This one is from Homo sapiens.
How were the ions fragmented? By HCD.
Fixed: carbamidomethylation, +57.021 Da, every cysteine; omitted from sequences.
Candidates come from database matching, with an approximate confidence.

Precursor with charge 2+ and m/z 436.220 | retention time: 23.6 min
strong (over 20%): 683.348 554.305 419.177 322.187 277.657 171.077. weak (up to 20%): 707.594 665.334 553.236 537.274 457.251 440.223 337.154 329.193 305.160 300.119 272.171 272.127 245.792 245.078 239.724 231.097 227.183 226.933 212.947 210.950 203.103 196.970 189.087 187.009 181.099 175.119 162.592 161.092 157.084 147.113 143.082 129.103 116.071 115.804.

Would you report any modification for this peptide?
The answer is no.

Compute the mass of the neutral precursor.
The calculation (m/z − 1.00728) × 2 returns 870.425 Da.

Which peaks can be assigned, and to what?
175.119 (y1), 272.171 (y2), 329.193 (y3), 457.251 (y4), 554.305 (y5), 277.657 (y5(2+)), 683.348 (y6), 189.087 (b2), 440.223 (y4-NH3), 537.274 (y5-NH3), 665.334 (y6-H2O), 171.077 (b2-H2O), 300.119 (b3-H2O), 161.092 (a2), 203.103 (internal TE-CO), 231.097 (internal TE)

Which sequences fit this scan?
STEPQGPR
Confidence: very high

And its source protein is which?
START domain-containing protein 10 (STARD10, Q9Y365), residues 7 to 14.